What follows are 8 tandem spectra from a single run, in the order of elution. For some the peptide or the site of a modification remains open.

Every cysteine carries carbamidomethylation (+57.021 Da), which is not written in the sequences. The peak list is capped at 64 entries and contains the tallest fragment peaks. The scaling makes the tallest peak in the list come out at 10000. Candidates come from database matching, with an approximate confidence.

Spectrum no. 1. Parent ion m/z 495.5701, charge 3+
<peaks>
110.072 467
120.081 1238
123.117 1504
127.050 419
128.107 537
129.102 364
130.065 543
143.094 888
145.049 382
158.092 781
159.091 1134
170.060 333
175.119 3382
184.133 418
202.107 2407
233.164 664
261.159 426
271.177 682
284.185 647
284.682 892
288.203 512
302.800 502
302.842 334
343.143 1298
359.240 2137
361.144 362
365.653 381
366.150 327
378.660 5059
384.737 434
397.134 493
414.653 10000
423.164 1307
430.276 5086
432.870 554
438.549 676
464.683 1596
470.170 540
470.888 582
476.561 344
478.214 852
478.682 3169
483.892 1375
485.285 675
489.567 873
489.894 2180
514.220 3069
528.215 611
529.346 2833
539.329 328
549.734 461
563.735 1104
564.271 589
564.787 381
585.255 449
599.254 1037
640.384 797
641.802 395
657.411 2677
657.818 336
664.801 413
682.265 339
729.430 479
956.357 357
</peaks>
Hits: {"GNWGFLDQVAALR with a calcium ion in place of two protons (+37.947 Da); the site is not settled": "90%"}
Assigned peaks:
<peaks>
110.072 467 ?
120.081 1238 imm(F)
123.117 1504 ?
127.050 419 ?
128.107 537 ?
129.102 364 ?
130.065 543 ?
143.094 888 ?
145.049 382 ?
158.092 781 y(1)-NH3
159.091 1134 imm(W)
170.060 333 ?
175.119 3382 y(1)
184.133 418 ?
202.107 2407 ?
233.164 664 ?
261.159 426 ?
271.177 682 y(2)-NH3
284.185 647 ?
284.682 892 ?
288.203 512 y(2)
302.800 502 ?
302.842 334 ?
343.143 1298 ?
359.240 2137 y(3)
361.144 362 ?
365.653 381 ?
366.150 327 ?
378.660 5059 ?
384.737 434 ?
397.134 493 ?
414.653 10000 ?
423.164 1307 ?
430.276 5086 y(4)
432.870 554 ?
438.549 676 y(11)³⁺
464.683 1596 ?
470.170 540 ?
470.888 582 ?
476.561 344 y(12)³⁺
478.214 852 ?
478.682 3169 ?
483.892 1375 ?
485.285 675 ?
489.567 873 precursor-H2O³⁺
489.894 2180 precursor-NH3³⁺
514.220 3069 ?
528.215 611 ?
529.346 2833 y(5)
539.329 328 ?
549.734 461 ?
563.735 1104 ?
564.271 589 ?
564.787 381 ?
585.255 449 ?
599.254 1037 ?
640.384 797 ?
641.802 395 ?
657.411 2677 ?
657.818 336 ?
664.801 413 ?
682.265 339 ?
729.430 479 ?
956.357 357 b(8)
</peaks>

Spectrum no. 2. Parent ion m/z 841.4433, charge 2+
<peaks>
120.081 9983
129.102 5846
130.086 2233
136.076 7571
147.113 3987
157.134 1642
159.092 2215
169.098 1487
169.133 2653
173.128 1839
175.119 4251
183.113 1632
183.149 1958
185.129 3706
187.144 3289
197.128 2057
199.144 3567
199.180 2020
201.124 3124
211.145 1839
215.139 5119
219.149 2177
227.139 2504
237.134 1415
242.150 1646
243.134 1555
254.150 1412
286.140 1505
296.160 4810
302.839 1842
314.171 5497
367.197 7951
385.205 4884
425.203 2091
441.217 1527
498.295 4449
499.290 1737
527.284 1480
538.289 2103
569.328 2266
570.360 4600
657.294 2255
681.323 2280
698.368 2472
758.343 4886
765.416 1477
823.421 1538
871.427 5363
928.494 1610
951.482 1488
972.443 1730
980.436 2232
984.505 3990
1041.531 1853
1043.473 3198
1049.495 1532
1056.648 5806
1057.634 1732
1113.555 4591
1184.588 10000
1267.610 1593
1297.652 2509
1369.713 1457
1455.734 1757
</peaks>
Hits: {"[+42.0106]-ALSAIAELLTSEHER": "90%"}
Molecular formula: C72H120N20O26 | Monoisotopic mass: 1680.8683 Da | Precursor error: +2.2 ppm | Backbone bonds with an ion: 11 of 14
Assigned peaks:
<peaks>
120.081 9983 ?
129.102 5846 ?
130.086 2233 ?
136.076 7571 ?
147.113 3987 ?
157.134 1642 int(AI-CO)
159.092 2215 ?
169.098 1487 ?
169.133 2653 ?
173.128 1839 int(LS-CO)
175.119 4251 y(1)
183.113 1632 int(LS-H2O)
183.149 1958 ?
185.129 3706 int(AI)
187.144 3289 int(LT-CO)
197.128 2057 int(LT-H2O)
199.144 3567 a(2)
199.180 2020 ?
201.124 3124 int(LS)
211.145 1839 ?
215.139 5119 int(LT)
219.149 2177 ?
227.139 2504 b(2)
237.134 1415 ?
242.150 1646 ?
243.134 1555 int(EL)
254.150 1412 ?
286.140 1505 ?
296.160 4810 b(3)-H2O
302.839 1842 ?
314.171 5497 b(3)
367.197 7951 b(4)-H2O
385.205 4884 b(4)
425.203 2091 ?
441.217 1527 y(3)
498.295 4449 b(5)
499.290 1737 ?
527.284 1480 ?
538.289 2103 ?
569.328 2266 b(6)
570.360 4600 ?
657.294 2255 y(5)
681.323 2280 ?
698.368 2472 b(7)
758.343 4886 y(6)
765.416 1477 ?
823.421 1538 ?
871.427 5363 y(7)
928.494 1610 ?
951.482 1488 ?
972.443 1730 ?
980.436 2232 ?
984.505 3990 y(8)
1041.531 1853 ?
1043.473 3198 ?
1049.495 1532 ?
1056.648 5806 ?
1057.634 1732 ?
1113.555 4591 y(9)
1184.588 10000 y(10)
1267.610 1593 ?
1297.652 2509 y(11)
1369.713 1457 ?
1455.734 1757 y(13)
</peaks>

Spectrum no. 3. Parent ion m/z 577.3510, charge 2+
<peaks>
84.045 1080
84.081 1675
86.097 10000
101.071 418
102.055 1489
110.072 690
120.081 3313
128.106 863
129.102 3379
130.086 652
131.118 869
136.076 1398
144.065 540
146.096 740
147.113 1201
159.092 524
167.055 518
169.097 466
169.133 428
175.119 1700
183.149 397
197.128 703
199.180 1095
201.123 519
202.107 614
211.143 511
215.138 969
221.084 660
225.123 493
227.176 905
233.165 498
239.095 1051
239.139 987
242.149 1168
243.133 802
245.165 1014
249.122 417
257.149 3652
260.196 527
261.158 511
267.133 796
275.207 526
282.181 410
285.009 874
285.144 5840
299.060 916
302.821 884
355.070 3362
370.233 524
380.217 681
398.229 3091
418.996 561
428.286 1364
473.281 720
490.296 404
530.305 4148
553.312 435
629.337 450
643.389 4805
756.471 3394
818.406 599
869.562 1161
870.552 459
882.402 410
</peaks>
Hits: {"[+42.0106]-ELLIIGGVAAR": "75%"}
Assigned peaks:
<peaks>
84.045 1080 imm(E-H2O)
84.081 1675 ?
86.097 10000 imm(L/I)
101.071 418 ?
102.055 1489 imm(E)
110.072 690 ?
120.081 3313 ?
128.106 863 ?
129.102 3379 ?
130.086 652 ?
131.118 869 ?
136.076 1398 ?
144.065 540 a(1)
146.096 740 ?
147.113 1201 ?
159.092 524 ?
167.055 518 ?
169.097 466 ?
169.133 428 ?
175.119 1700 y(1)
183.149 397 ?
197.128 703 ?
199.180 1095 int(LL-CO)
201.123 519 ?
202.107 614 ?
211.143 511 ?
215.138 969 ?
221.084 660 ?
225.123 493 ?
227.176 905 int(LL)
233.165 498 ?
239.095 1051 ?
239.139 987 ?
242.149 1168 int(VAA)
243.133 802 ?
245.165 1014 ?
249.122 417 ?
257.149 3652 a(2)
260.196 527 ?
261.158 511 ?
267.133 796 b(2)-H2O
275.207 526 ?
282.181 410 ?
285.009 874 ?
285.144 5840 b(2)
299.060 916 ?
302.821 884 ?
355.070 3362 ?
370.233 524 a(3)
380.217 681 b(3)-H2O
398.229 3091 b(3)
418.996 561 ?
428.286 1364 ?
473.281 720 y(5)
490.296 404 ?
530.305 4148 y(6)
553.312 435 ?
629.337 450 ?
643.389 4805 y(7)
756.471 3394 y(8)
818.406 599 ?
869.562 1161 y(9)
870.552 459 ?
882.402 410 ?
</peaks>

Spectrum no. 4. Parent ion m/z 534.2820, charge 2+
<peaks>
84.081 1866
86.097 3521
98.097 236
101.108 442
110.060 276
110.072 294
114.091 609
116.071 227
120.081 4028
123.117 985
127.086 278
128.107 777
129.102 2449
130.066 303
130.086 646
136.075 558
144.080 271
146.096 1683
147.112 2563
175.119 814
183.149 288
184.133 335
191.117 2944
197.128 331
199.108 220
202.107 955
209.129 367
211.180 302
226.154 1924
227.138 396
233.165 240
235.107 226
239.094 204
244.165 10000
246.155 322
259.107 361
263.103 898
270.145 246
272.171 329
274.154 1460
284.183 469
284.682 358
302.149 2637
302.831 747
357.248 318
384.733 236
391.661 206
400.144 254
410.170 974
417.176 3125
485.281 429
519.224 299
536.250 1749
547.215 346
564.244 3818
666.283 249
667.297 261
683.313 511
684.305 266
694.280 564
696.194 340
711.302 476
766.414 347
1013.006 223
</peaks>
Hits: {"[+26.0157]-FQDFFIPK": "90%"}
Monoisotopic mass: 1066.5488 Da | Precursor error: +0.6 ppm | Backbone bonds with an ion: 6 of 7
Assigned peaks:
<peaks>
84.081 1866 imm(K-NH3)
86.097 3521 imm(L/I)
98.097 236 ?
101.108 442 imm(K)
110.060 276 ?
110.072 294 ?
114.091 609 ?
116.071 227 ?
120.081 4028 imm(F)
123.117 985 ?
127.086 278 ?
128.107 777 ?
129.102 2449 y(1)-H2O
130.066 303 ?
130.086 646 y(1)-NH3
136.075 558 ?
144.080 271 ?
146.096 1683 a(1)
147.112 2563 y(1)
175.119 814 ?
183.149 288 ?
184.133 335 ?
191.117 2944 ?
197.128 331 ?
199.108 220 ?
202.107 955 ?
209.129 367 ?
211.180 302 ?
226.154 1924 y(2)-H2O
227.138 396 y(2)-NH3
233.165 240 ?
235.107 226 int(DF-CO)
239.094 204 ?
244.165 10000 y(2)
246.155 322 ?
259.107 361 ?
263.103 898 int(DF)
270.145 246 ?
272.171 329 ?
274.154 1460 a(2)
284.183 469 ?
284.682 358 ?
302.149 2637 b(2)
302.831 747 ?
357.248 318 y(3)
384.733 236 ?
391.661 206 ?
400.144 254 ?
410.170 974 int(DFF)
417.176 3125 b(3)
485.281 429 ?
519.224 299 ?
536.250 1749 a(4)
547.215 346 b(4)-NH3
564.244 3818 b(4)
666.283 249 ?
667.297 261 ?
683.313 511 ?
684.305 266 ?
694.280 564 b(5)-NH3
696.194 340 ?
711.302 476 ?
766.414 347 y(6)
1013.006 223 ?
</peaks>

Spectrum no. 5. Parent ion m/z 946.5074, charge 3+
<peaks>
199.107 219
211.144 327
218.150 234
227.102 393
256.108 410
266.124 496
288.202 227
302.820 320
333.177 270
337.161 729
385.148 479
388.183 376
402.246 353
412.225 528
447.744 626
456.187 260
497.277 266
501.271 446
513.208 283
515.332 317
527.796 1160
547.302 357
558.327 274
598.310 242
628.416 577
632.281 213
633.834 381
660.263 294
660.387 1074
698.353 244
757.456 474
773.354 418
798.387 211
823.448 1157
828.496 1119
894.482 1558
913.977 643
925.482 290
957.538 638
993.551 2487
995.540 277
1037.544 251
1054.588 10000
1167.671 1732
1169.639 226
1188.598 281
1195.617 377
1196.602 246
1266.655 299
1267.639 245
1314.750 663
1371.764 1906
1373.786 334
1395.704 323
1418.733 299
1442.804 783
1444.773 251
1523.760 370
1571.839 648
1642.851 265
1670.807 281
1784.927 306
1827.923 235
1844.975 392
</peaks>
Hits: {"GHAAPILYAVW[+15.9949]AEAGFLPEAELLNLR": "90%"}
Molecular formula: C133H201N33O36 | Monoisotopic mass: 2836.4912 Da | Precursor error: +3.2 ppm | Backbone bonds with an ion: 21 of 25
Assigned peaks:
<peaks>
199.107 219 int(PE-CO)
211.144 327 int(PI)
218.150 234 ?
227.102 393 int(PE)
256.108 410 ?
266.124 496 b(3)
288.202 227 y(2)
302.820 320 ?
333.177 270 ?
337.161 729 b(4)
385.148 479 ?
388.183 376 ?
402.246 353 y(3)
412.225 528 b(8)²⁺
447.744 626 b(9)²⁺
456.187 260 ?
497.277 266 b(10)²⁺
501.271 446 ?
513.208 283 ?
515.332 317 y(4)
527.796 1160 y(9)²⁺
547.302 357 b(6)
558.327 274 int(PILYA)
598.310 242 b(11)²⁺
628.416 577 y(5)
632.281 213 ?
633.834 381 b(12)²⁺
660.263 294 ?
660.387 1074 b(7)
698.353 244 b(13)²⁺
757.456 474 y(6)
773.354 418 ?
798.387 211 ?
823.448 1157 b(8)
828.496 1119 y(7)
894.482 1558 b(9)
913.977 643 y(16)-H2O²⁺
925.482 290 ?
957.538 638 y(8)
993.551 2487 b(10)
995.540 277 ?
1037.544 251 y(9)-NH3
1054.588 10000 y(9)
1167.671 1732 y(10)
1169.639 226 ?
1188.598 281 ?
1195.617 377 b(11)
1196.602 246 ?
1266.655 299 b(12)
1267.639 245 ?
1314.750 663 y(11)
1371.764 1906 y(12)
1373.786 334 ?
1395.704 323 b(13)
1418.733 299 ?
1442.804 783 y(13)
1444.773 251 ?
1523.760 370 b(15)
1571.839 648 y(14)
1642.851 265 y(15)
1670.807 281 b(16)
1784.927 306 ?
1827.923 235 y(16)-NH3
1844.975 392 y(16)
</peaks>

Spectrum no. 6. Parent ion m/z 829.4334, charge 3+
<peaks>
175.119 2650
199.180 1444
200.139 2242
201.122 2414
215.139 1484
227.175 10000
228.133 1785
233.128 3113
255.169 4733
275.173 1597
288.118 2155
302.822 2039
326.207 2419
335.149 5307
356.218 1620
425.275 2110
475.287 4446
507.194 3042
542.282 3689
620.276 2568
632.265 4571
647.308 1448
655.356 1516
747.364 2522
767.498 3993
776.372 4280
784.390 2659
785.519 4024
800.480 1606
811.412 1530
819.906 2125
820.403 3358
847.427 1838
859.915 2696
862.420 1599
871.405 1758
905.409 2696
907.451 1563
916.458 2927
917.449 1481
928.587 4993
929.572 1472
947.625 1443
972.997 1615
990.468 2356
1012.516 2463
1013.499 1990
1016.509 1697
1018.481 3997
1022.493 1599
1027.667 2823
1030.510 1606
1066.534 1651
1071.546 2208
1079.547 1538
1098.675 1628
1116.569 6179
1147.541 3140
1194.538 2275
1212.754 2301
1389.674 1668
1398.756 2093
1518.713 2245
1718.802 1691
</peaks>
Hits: {"[+42.0106]-LVTADIITVENKELEGVLGDCR": "85%"}
Molecular formula: C106H180N28O38S | Monoisotopic mass: 2485.2734 Da | Precursor error: +2.0 ppm | Backbone bonds with an ion: 16 of 21
Assigned peaks:
<peaks>
175.119 2650 y(1)
199.180 1444 ?
200.139 2242 ?
201.122 2414 int(VT)
215.139 1484 int(IT)
227.175 10000 a(2)
228.133 1785 ?
233.128 3113 ?
255.169 4733 b(2)
275.173 1597 ?
288.118 2155 int(TAD)
302.822 2039 ?
326.207 2419 ?
335.149 5307 y(2)
356.218 1620 b(3)
425.275 2110 ?
475.287 4446 ?
507.194 3042 y(4)
542.282 3689 b(5)
620.276 2568 y(5)
632.265 4571 ?
647.308 1448 ?
655.356 1516 b(6)
747.364 2522 ?
767.498 3993 ?
776.372 4280 y(7)
784.390 2659 ?
785.519 4024 ?
800.480 1606 ?
811.412 1530 ?
819.906 2125 ?
820.403 3358 ?
847.427 1838 ?
859.915 2696 y(15)²⁺
862.420 1599 ?
871.405 1758 ?
905.409 2696 y(8)
907.451 1563 y(16)-H2O²⁺
916.458 2927 y(16)²⁺
917.449 1481 ?
928.587 4993 ?
929.572 1472 ?
947.625 1443 ?
972.997 1615 y(17)²⁺
990.468 2356 ?
1012.516 2463 ?
1013.499 1990 ?
1016.509 1697 ?
1018.481 3997 y(9)
1022.493 1599 ?
1027.667 2823 ?
1030.510 1606 y(18)²⁺
1066.534 1651 ?
1071.546 2208 ?
1079.547 1538 ?
1098.675 1628 ?
1116.569 6179 y(20)²⁺
1147.541 3140 y(10)
1194.538 2275 ?
1212.754 2301 ?
1389.674 1668 y(12)
1398.756 2093 ?
1518.713 2245 y(13)
1718.802 1691 y(15)
</peaks>

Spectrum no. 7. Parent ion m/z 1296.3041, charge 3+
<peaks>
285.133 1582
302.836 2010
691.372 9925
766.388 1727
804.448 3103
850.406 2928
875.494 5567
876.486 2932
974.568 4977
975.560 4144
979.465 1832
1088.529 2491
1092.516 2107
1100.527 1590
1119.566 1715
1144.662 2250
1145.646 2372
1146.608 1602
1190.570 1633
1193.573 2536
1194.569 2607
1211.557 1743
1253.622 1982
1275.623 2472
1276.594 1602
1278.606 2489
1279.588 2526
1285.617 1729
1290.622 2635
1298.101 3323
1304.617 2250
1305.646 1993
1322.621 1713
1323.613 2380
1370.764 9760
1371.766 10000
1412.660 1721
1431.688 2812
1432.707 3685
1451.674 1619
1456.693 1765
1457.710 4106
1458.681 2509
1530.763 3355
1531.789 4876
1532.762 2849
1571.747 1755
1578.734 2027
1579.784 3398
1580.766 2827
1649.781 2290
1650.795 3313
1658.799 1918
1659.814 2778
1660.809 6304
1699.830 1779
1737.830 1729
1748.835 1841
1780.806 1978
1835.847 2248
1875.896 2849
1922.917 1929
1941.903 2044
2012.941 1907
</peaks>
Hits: {"FHLTPLSYETLEFASGFASEQ[+0.9840]CPEGIVAISTNTLR": "25%", "FHLTPLSYETLEFASGFASEQCPEGIVAISTNTLR via the M+1 peak": "10%"}
The extra dalton could be deamidation or an isotope peak.
Assigned peaks (best match):
<peaks>
285.133 1582 b(2)
302.836 2010 ?
691.372 9925 y(6)
766.388 1727 ?
804.448 3103 y(7)
850.406 2928 ?
875.494 5567 y(8)
876.486 2932 ?
974.568 4977 y(9)
975.560 4144 ?
979.465 1832 ?
1088.529 2491 b(9)
1092.516 2107 ?
1100.527 1590 ?
1119.566 1715 ?
1144.662 2250 y(11)
1145.646 2372 ?
1146.608 1602 ?
1190.570 1633 ?
1193.573 2536 ?
1194.569 2607 ?
1211.557 1743 ?
1253.622 1982 ?
1275.623 2472 ?
1276.594 1602 ?
1278.606 2489 ?
1279.588 2526 ?
1285.617 1729 ?
1290.622 2635 precursor-NH3³⁺
1298.101 3323 ?
1304.617 2250 ?
1305.646 1993 ?
1322.621 1713 ?
1323.613 2380 ?
1370.764 9760 y(13)
1371.766 10000 y(13) isotope
1412.660 1721 ?
1431.688 2812 b(12)
1432.707 3685 ?
1451.674 1619 ?
1456.693 1765 ?
1457.710 4106 ?
1458.681 2509 ?
1530.763 3355 y(14)
1531.789 4876 ?
1532.762 2849 ?
1571.747 1755 ?
1578.734 2027 ?
1579.784 3398 ?
1580.766 2827 y(29)-H2O²⁺
1649.781 2290 b(14)
1650.795 3313 b(14) isotope
1658.799 1918 ?
1659.814 2778 y(15)
1660.809 6304 ?
1699.830 1779 ?
1737.830 1729 ?
1748.835 1841 ?
1780.806 1978 ?
1835.847 2248 ?
1875.896 2849 y(17)
1922.917 1929 b(17)-H2O
1941.903 2044 ?
2012.941 1907 ?
</peaks>

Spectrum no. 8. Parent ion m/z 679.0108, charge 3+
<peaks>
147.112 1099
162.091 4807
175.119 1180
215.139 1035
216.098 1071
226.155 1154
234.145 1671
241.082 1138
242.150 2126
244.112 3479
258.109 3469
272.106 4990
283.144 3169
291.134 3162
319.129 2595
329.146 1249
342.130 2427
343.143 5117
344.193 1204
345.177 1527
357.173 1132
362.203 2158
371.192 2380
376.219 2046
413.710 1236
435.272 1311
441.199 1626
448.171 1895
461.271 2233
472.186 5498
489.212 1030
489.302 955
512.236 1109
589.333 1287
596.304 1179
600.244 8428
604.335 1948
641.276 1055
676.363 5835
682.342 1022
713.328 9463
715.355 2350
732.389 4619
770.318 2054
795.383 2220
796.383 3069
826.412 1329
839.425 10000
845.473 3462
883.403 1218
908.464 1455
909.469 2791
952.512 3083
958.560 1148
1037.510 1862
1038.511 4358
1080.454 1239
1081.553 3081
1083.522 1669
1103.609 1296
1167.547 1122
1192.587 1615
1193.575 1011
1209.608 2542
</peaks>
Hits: {"[+26.0157]-NMAEQIIQEIYSQVQSK": "90%"}
Monoisotopic mass: 2034.0092 Da | Precursor error: +0.7 ppm | Backbone bonds with an ion: 15 of 16
Assigned peaks:
<peaks>
147.112 1099 y(1)
162.091 4807 ?
175.119 1180 ?
215.139 1035 ?
216.098 1071 int(SQ)
226.155 1154 ?
234.145 1671 y(2)
241.082 1138 ?
242.150 2126 int(QI)
244.112 3479 a(2)
258.109 3469 int(EQ)
272.106 4990 b(2)
283.144 3169 ?
291.134 3162 ?
319.129 2595 ?
329.146 1249 int(AEQ)
342.130 2427 ?
343.143 5117 b(3)
344.193 1204 y(3)-H2O
345.177 1527 y(3)-NH3
357.173 1132 ?
362.203 2158 y(3)
371.192 2380 int(EQI)
376.219 2046 ?
413.710 1236 ?
435.272 1311 ?
441.199 1626 ?
448.171 1895 ?
461.271 2233 y(4)
472.186 5498 b(4)
489.212 1030 ?
489.302 955 ?
512.236 1109 ?
589.333 1287 y(5)
596.304 1179 y(10)-H2O²⁺
600.244 8428 b(5)
604.335 1948 ?
641.276 1055 ?
676.363 5835 y(6)
682.342 1022 ?
713.328 9463 b(6)
715.355 2350 ?
732.389 4619 ?
770.318 2054 ?
795.383 2220 ?
796.383 3069 ?
826.412 1329 b(7)
839.425 10000 y(7)
845.473 3462 ?
883.403 1218 ?
908.464 1455 ?
909.469 2791 ?
952.512 3083 y(8)
958.560 1148 ?
1037.510 1862 ?
1038.511 4358 ?
1080.454 1239 ?
1081.553 3081 y(9)
1083.522 1669 b(9)
1103.609 1296 ?
1167.547 1122 ?
1192.587 1615 y(10)-NH3
1193.575 1011 ?
1209.608 2542 y(10)
</peaks>

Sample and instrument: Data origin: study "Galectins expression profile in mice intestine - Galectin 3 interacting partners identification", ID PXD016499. Organism: Mus musculus. The study asks whether glycolipid- and galectin-driven (GL-Lect) endocytosis operates in mouse intestinal enterocytes. Galectins in jejunum enterocyte lysates were enriched with lactose beads and identified by MS. His-tagged galectin-3 bound to jejunum (versus PBS alone) was pulled down with Ni-NTA to identify its binding partners. The sample: strain: C57BL/6; material: jejunum enterocytes. Enzyme: trypsin. Method used for fragmentation: HCD.